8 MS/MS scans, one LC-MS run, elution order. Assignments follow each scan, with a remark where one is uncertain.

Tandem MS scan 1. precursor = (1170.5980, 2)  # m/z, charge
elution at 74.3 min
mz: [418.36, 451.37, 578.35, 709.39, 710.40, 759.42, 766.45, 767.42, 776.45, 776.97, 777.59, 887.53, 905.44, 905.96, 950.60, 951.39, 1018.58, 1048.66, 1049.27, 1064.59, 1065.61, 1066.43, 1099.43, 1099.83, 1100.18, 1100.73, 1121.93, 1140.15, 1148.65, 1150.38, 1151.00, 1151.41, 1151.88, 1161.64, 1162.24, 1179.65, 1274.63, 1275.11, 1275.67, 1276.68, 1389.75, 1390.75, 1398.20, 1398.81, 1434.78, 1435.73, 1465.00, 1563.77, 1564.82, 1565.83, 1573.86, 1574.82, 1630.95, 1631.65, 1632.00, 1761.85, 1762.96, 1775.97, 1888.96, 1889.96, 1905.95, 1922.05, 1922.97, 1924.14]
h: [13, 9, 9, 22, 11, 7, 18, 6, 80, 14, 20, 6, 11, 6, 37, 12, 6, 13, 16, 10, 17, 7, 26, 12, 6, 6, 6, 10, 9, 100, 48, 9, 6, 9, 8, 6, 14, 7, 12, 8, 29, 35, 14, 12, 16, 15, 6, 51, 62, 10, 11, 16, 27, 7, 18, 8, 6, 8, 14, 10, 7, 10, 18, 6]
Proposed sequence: (tmtpro)-LC(cam)MGPSPNLC(cam)EPNNK(tmtpro) at M+1 (prob. 95%)
Formula: C86[13C]14H165N23[15N]4O30S3; Calculated monoisotopic mass: 2338.1729 Da; Explained intensity: 50%; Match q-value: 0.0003; Measured neutral mass: 2339.181 Da (M+1 peak)
Identified fragments: b1 = 418.36, y1 = 451.37, b2 = 578.35, b3 = 709.39, b3 isotope = 710.40, y4-NH3 = 759.42, b4 = 766.45, b4 isotope = 767.42, y4 = 776.45, y5-H2O = 887.53, y5 = 905.44, b6 = 950.60, y6-NH3 = 1048.66, y6 = 1065.61, y6 isotope = 1066.43, b9 = 1274.63, y9 = 1389.75, b10 = 1434.78, b10 isotope = 1435.73, b11 = 1563.77, b11 isotope = 1564.82, y11 = 1573.86, y12 = 1630.95, y13 = 1761.85, y13 isotope = 1762.96, b14 = 1888.96, b14 isotope = 1889.96, y14 = 1922.05

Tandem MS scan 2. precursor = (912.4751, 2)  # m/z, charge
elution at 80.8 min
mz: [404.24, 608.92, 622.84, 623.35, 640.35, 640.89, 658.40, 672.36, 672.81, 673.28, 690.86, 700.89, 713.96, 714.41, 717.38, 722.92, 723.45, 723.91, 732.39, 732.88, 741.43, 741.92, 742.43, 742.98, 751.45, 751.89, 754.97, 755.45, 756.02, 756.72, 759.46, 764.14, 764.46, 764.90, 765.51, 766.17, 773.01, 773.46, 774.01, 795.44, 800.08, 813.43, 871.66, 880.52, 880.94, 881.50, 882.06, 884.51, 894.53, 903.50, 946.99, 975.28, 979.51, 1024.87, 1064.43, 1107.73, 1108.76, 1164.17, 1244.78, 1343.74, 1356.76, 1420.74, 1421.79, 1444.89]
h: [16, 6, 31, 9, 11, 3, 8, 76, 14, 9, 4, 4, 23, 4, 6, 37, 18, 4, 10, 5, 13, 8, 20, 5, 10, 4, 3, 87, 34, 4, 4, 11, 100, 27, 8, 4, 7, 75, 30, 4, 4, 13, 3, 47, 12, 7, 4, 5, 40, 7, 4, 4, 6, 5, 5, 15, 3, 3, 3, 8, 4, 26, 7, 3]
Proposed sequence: (tmtpro)-VPMM(ox)SLQHVTTPY (prob. 60%); (tmtpro)-VPM(ox)MSLQHVTTPY (prob. 35%)
These differ only in where the modification sits.
Measured neutral mass: 1822.936 Da
Identified fragments, taking the likeliest candidate: b1 = 404.24, b8++ = 622.84, b9++ = 672.36, y6 = 717.38, b10++ = 722.92, a4 = 751.45, b11++ = 773.46, precursor-H2O++ = 903.50, b6 = 979.51, b7 = 1107.73, b7 isotope = 1108.76, b8 = 1244.78, b9 = 1343.74, y12 = 1420.74, y12 isotope = 1421.79, b10 = 1444.89

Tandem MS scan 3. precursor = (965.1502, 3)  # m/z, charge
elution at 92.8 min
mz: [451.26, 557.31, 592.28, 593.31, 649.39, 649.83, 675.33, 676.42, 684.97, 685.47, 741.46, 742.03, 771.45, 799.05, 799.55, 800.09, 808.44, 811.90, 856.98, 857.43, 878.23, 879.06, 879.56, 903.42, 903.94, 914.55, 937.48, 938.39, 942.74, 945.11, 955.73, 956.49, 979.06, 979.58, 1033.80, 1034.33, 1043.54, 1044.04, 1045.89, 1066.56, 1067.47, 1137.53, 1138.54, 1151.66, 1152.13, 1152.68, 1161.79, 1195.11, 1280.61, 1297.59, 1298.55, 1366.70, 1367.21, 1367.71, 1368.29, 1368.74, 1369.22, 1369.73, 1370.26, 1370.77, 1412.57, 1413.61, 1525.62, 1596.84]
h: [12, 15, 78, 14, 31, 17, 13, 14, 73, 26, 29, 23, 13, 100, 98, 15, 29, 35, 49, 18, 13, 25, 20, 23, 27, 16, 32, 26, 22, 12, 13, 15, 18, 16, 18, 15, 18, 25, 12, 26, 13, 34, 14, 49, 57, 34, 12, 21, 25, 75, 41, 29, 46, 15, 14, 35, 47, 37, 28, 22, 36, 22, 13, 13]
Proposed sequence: (tmtpro)-AWRPALNLAALDC(cam)AEETN(deam)SAVC(cam)R (prob. 98%)
Formula: C116[13C]7H198N34[15N]2O40S2; Calculated monoisotopic mass: 2892.4183 Da; Precursor error: +3.6 ppm; Explained intensity: 48%; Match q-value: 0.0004; Measured neutral mass: 2892.429 Da
Identified fragments: b7++ = 557.31, y5 = 592.28, y5 isotope = 593.31, y11++ = 649.39, b10++ = 684.97, b11++ = 741.46, y14++ or b12++ = 799.05, y7 = 808.44, b13++ = 879.06, b14++ = 914.55, y8 = 937.48, b15++ = 979.06, b16++ = 1044.04, y9 = 1066.56, y9 isotope = 1067.47, y10 = 1137.53, y10 isotope = 1138.54, b18++ = 1151.66, b19++ = 1195.11, y11 = 1297.59, y11 isotope = 1298.55, b10 = 1368.74, y12 = 1412.57, y12 isotope = 1413.61, y13 = 1525.62, y14 or b12 = 1596.84

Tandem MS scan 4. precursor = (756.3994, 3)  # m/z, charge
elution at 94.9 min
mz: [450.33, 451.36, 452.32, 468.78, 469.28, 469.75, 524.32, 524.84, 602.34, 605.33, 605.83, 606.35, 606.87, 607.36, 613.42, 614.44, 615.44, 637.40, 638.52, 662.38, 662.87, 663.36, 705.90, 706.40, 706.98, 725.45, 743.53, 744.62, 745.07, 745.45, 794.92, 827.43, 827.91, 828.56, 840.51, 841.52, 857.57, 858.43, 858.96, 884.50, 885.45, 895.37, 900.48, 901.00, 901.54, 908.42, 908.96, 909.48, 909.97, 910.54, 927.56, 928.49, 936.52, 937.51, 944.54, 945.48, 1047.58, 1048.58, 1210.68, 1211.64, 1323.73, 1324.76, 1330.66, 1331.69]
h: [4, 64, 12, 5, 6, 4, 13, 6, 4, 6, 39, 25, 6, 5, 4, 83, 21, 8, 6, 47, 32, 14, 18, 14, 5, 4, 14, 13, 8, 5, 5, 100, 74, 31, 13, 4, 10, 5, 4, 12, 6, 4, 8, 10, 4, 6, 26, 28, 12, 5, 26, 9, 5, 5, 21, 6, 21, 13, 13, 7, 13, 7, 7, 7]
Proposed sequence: (tmtpro)-TSDYLYYISNEYK(tmtpro) (prob. 99%)
Formula: C93[13C]14H157N17[15N]4O32; Calculated monoisotopic mass: 2266.1655 Da; Precursor error: +4.8 ppm; Explained intensity: 61%; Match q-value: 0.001; Measured neutral mass: 2266.176 Da
Identified fragments: y1 = 451.36, y1 isotope = 452.32, b6++ = 524.32, b7++ = 605.83, y2 = 614.44, y2 isotope = 615.44, b8++ = 662.38, b9++ = 705.90, y3-H2O = 725.45, y3 = 743.53, b11++ = 827.43, y4-NH3 = 840.51, y4-NH3 isotope = 841.52, y4 = 857.57, y4 isotope = 858.43, b5 = 884.50, b5 isotope = 885.45, b12++ = 908.96, y5-NH3 = 927.56, y5-NH3 isotope = 928.49, y5 = 944.54, y5 isotope = 945.48, b6 = 1047.58, b6 isotope = 1048.58, b7 = 1210.68, b7 isotope = 1211.64, b8 = 1323.73, b8 isotope = 1324.76

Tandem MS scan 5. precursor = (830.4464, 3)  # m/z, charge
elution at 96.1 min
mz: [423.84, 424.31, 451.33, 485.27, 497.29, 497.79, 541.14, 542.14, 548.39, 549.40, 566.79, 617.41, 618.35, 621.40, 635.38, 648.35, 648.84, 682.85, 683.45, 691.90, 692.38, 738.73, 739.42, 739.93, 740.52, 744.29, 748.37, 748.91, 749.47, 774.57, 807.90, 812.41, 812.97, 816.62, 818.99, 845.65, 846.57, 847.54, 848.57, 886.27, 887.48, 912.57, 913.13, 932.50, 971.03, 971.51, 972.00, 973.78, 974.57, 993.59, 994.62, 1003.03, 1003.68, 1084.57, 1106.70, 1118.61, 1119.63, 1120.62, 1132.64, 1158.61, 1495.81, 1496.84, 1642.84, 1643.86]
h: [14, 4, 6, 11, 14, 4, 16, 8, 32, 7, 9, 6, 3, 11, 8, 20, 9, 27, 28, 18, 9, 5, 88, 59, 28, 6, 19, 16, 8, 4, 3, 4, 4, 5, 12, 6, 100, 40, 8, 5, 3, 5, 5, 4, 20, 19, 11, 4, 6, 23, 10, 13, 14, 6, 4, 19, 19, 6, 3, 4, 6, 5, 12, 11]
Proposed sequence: (tmtpro)-C(cam)GVPDVAEYSLFPNSPK(tmtpro) at M+1 (prob. 99%)
Formula: C100[13C]14H176N22[15N]4O33S; Calculated monoisotopic mass: 2487.2965 Da; Explained intensity: 59%; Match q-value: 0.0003; From protein: Peptidase metallopeptidase domain-containing protein (EGK_05766, A0A8J8XUI8); Protein's organism: Macaca mulatta; Measured neutral mass: 2488.317 Da (M+1 peak)
Identified fragments: y5++ = 423.84, y1 = 451.33, y6++ = 497.29, y2 = 548.39, y2 isotope = 549.40, b8++ = 566.79, y3-H2O = 617.41, b3 = 621.40, y3 = 635.38, b9++ = 648.35, b10-H2O++ = 682.85, b10++ = 691.90, b11-H2O++ = 739.42, b11++ = 748.37, b12-H2O++ = 812.97, y5 = 846.57, y5 isotope = 847.54, y13++ = 886.27, b6 = 932.50, b15++ = 971.03, y6 = 993.59, y6 isotope = 994.62, b7 or y16-H2O++ = 1003.68, y7 = 1106.70, b8 = 1132.64, b11 = 1495.81, b11 isotope = 1496.84, b12 = 1642.84, b12 isotope = 1643.86

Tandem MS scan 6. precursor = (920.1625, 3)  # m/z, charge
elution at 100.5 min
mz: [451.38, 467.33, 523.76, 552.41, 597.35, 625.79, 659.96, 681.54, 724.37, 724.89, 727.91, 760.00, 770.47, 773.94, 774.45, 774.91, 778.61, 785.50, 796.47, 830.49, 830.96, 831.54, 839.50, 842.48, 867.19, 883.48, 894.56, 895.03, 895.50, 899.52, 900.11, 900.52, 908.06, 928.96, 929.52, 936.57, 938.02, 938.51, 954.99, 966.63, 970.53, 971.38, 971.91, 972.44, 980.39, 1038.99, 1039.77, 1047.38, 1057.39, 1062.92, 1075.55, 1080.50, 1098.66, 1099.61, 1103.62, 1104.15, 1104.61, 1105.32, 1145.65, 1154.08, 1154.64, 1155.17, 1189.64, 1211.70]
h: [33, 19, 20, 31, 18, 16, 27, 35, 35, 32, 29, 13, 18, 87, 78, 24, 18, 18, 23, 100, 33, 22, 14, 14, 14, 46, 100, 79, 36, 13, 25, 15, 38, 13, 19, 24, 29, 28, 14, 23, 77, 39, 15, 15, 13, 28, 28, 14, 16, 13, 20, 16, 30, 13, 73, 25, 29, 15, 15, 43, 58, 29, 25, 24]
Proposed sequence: (tmtpro)-YALHIGMVEEVLQSSDETK(tmtpro) at M+1 (prob. 99%)
Formula: C109[13C]14H199N25[15N]4O39S; Calculated monoisotopic mass: 2756.4552 Da; Explained intensity: 47%; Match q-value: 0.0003; Measured neutral mass: 2757.466 Da (M+1 peak)
Identified fragments: y1 = 451.38, y2 = 552.41, b9++ = 659.96, y3 = 681.54, b10++ = 724.37, b11++ = 773.94, y4 = 796.47, b12++ = 830.49, y5 = 883.48, b13++ = 894.56, y13++ = 900.11, b14++ = 938.02, y6 = 970.53, y6 isotope = 971.38, b16++ = 1038.99, y7 = 1098.66, y7 isotope = 1099.61, b17++ = 1103.62, b18++ = 1154.08, b8 = 1189.64, y8 = 1211.70

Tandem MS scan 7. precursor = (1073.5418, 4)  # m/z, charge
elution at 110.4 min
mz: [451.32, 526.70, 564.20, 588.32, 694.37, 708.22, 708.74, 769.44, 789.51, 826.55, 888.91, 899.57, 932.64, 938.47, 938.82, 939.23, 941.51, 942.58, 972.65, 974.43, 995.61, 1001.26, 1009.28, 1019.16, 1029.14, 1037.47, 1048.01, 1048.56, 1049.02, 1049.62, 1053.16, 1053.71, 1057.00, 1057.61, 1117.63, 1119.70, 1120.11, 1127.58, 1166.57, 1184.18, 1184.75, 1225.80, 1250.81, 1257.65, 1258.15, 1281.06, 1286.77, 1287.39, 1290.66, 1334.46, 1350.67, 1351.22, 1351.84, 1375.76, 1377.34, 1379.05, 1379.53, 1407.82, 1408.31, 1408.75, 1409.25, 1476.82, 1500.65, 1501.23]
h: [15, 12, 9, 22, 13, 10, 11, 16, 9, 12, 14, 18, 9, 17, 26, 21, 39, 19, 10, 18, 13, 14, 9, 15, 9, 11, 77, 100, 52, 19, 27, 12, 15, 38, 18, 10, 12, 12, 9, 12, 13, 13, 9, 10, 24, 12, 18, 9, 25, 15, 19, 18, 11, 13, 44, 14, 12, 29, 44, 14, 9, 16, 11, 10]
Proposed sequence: (tmtpro)-STYLGDWYSVNWM(ox)EDSDVEDLTK(tmtpro)ETLHK(tmtpro) at M+1 (prob. 95%); (tmtpro)-STYLGDWYSVN(deam)WM(ox)EDSDVEDLTK(tmtpro)ETLHK(tmtpro) (prob. 5%)
A deamidated peptide is hard to tell from a heavier isotope of the unmodified one.
Formula: C173[13C]21H292N38[15N]6O62S; Calculated monoisotopic mass: 4289.1296 Da; Explained intensity: 23%; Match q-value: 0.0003; From protein: Legumain (LGMN, G7MZ11); Protein's organism: Macaca mulatta; Measured neutral mass: 4290.138 Da (M+1 peak)
Identified fragments, taking the likeliest candidate: y1 = 451.32, y2 = 588.32, b4 = 769.44, y8++ = 789.51, b5 = 826.55, b6 = 941.51, b6 isotope = 942.58, y14++ = 1119.70, b7 = 1127.58, y15++ = 1184.18, y16++ = 1257.65, b8 = 1290.66, y17++ = 1350.67, y18++ = 1407.82, b10 = 1476.82, y20++ = 1500.65

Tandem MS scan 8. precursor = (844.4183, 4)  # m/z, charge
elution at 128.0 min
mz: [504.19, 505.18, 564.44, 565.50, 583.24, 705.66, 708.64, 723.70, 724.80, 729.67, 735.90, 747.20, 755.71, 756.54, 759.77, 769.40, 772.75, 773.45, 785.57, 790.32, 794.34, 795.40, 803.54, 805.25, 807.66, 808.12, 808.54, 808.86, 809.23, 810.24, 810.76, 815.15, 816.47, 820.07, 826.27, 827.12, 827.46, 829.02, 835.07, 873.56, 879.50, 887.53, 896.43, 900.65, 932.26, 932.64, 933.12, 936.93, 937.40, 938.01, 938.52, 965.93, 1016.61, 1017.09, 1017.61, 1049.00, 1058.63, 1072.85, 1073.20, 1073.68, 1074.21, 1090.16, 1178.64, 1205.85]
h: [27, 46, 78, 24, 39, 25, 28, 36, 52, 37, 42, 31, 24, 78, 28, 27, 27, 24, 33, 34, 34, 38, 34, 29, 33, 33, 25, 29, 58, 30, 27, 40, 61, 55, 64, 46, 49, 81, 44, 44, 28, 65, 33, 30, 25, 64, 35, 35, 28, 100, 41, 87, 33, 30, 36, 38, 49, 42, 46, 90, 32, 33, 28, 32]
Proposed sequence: (tmtpro)-SFNYIEFHC(cam)N(deam)MDGYVDRIEDLK(tmtpro) (prob. 50%); (tmtpro)-SFNYIEFHC(cam)NMDGYVDRIEDLK(tmtpro) at M+1 (prob. 25%); anything else (prob. 25%)
A deamidated peptide is hard to tell from a heavier isotope of the unmodified one.
Measured neutral mass: 3373.644 Da
Identified fragments, taking the likeliest candidate: y2 = 564.44, y2 isotope = 565.50, y16+++ = 773.45, b4 = 816.47, y12++ = 879.50, b12++ = 932.64, y13++ = 936.93, y14++ = 1017.09, b6 = 1058.63

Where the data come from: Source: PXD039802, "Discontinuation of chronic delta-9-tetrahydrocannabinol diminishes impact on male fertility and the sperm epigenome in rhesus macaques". Species of origin: Macaca mulatta. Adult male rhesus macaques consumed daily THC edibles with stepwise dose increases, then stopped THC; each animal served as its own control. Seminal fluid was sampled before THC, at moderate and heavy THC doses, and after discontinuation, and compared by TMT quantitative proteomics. Sample conditions: run type: fraction series; material: seminal fluid; mixed conditions: pre-THC, moderate THC, heavy THC and post-discontinuation samples plus pooled reference. The digest was prepared with trypsin. Instrument = Orbitrap Fusion. Fragment tolerance: 0.5 m/z.